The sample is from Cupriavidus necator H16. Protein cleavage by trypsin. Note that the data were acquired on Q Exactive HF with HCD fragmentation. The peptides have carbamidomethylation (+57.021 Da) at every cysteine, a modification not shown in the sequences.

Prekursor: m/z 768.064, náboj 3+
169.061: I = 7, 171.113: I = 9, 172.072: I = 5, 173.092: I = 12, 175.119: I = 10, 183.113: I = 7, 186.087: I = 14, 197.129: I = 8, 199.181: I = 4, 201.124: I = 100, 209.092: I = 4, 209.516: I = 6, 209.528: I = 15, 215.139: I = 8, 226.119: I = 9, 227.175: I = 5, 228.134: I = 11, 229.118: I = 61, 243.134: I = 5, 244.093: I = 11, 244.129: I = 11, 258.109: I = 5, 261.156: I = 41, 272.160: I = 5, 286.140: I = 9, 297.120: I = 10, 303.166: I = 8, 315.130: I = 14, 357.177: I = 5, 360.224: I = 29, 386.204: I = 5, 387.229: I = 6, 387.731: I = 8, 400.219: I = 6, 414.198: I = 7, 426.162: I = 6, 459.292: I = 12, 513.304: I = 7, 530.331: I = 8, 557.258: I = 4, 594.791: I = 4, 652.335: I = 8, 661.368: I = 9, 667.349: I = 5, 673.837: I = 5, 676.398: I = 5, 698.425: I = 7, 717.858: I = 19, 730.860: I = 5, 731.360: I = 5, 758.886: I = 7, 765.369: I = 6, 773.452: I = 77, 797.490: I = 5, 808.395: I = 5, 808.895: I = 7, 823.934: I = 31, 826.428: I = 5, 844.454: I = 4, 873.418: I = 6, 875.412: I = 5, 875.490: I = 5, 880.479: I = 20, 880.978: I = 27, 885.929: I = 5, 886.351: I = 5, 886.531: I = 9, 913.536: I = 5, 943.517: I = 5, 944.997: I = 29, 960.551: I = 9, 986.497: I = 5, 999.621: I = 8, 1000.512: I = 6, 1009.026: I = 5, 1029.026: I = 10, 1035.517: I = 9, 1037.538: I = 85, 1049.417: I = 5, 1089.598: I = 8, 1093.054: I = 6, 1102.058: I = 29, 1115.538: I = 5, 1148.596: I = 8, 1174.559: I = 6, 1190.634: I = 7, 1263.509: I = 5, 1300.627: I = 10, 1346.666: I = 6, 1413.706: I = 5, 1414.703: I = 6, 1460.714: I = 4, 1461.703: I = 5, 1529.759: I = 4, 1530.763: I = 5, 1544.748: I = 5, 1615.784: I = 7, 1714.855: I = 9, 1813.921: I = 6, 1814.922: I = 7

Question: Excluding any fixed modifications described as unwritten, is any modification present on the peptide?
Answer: Modifications to report: none.

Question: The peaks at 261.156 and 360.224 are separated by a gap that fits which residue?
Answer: Peak-to-peak difference 99.068; matches valine (V), residue mass 99.068.

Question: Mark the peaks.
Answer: y2 +NK = 261.156 | y3 +V = 360.224 | y4 +V = 459.292 | y5 +A = 530.331 | y6 +M = 661.368 | y7 2+ +I = 387.731 | y11 2+ = 652.335 | y12 2+ +M = 717.858 | y14 2+ +LV = 823.934 | y15 2+ +L = 880.479 | y16 2+ +E = 944.997 | y17 2+ +Q = 1009.026 | y18 2+ +G = 1037.538 | y19 2+ +E = 1102.058 | b2 +VE = 229.118 | b3 +G = 286.140 | b4 +Q = 414.198 | b12 = 1413.706 | y2-NH3 = 244.129 | y5-NH3 = 513.304 | y9-H2O = 1000.512 | y18-NH3 2+ = 1029.026 | y19-H2O 2+ = 1093.054 | a2 = 201.124 | a4 = 386.204 | internal AV = 171.113 | internal GQ = 186.087 | internal LL-CO = 199.181 | internal EL-CO = 215.139 | internal LL = 227.175 | internal EL = 243.134 | internal QE = 258.109 | internal EGQ-H2O = 297.120 | internal EGQ = 315.130 | y15 2+ iso1 = 880.978 | b12 iso1 = 1414.703

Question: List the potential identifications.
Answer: VEGQELLVMREEDIMAVVNK
Conf.: 0.99

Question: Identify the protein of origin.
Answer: Co-chaperonin GroES (groES, Q0KDR8), residues 77 to 96.

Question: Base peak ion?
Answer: It is a2 at m/z 201.124: the first 2 residues (VE), charge 1+, minus CO.